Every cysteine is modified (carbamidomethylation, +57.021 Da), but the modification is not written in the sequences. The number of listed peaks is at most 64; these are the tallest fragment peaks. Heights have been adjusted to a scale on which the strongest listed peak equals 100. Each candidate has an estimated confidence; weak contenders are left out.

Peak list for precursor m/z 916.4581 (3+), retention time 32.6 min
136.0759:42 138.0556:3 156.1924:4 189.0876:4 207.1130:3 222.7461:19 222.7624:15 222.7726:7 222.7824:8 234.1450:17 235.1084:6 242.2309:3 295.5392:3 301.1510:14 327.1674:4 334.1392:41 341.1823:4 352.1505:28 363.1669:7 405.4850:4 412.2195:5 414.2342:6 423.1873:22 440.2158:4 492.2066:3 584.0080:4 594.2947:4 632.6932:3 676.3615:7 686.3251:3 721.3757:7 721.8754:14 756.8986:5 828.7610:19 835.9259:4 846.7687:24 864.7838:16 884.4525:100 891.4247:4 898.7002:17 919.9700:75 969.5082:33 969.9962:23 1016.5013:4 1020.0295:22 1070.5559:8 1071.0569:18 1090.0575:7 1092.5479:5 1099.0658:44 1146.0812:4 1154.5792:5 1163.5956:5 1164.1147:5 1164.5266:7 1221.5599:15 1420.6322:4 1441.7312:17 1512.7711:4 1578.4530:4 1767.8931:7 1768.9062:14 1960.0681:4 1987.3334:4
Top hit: STYAQGTTVAPSAAPATRPAGDQQSVSK 0.99
Modifications: none
Elemental formula: C115H187N35O43
Theoretical neutral mass: 2746.3522 Da
Precursor mass error: +0.1 ppm
Source protein: Leucine-rich repeat neuronal protein 4 (LRRN4, Q8WUT4)
Location: 381-408
Observed mass: 2746.352 Da
Order taken from the database: S1-T2, S12-A13, P15-R18, P19-D22, Q23-V26, S27-K28
Assignments:
- Y immonium, 136.0759
- b2, 189.0876
- int. YA-CO, 207.1130
- y2, 234.1450
- int. YA, 235.1084
- int. APSA, 327.1674
- b3-H2O, 334.1392
- int. APAT, 341.1823
- b3, 352.1505
- int. YAQ, 363.1669
- b4, 423.1873
- y6, 676.3615
- y14++, 721.3757
- y15++, 756.8986
- y17++, 835.9259
- y18++, 884.4525
- b9-H2O, 891.4247
- y19++, 919.9700
- y20++, 969.5082
- b21-H2O++, 969.9962
- y10, 1016.5013
- y21++, 1020.0295
- y22++, 1070.5559
- y22++ isotope, 1071.0569
- y23-H2O++, 1090.0575
- y23++, 1099.0658
- y11-H2O, 1154.5792
- y14, 1441.7312
- y15, 1512.7711
- y18, 1767.8931
- y18 isotope, 1768.9062

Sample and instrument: Taxon: Homo sapiens. Recorded for this sample: material: kidney tissue; method: LC-MS/MS, Q Exactive HF. Cleaved with trypsin. Precursor fragmentation: HCD.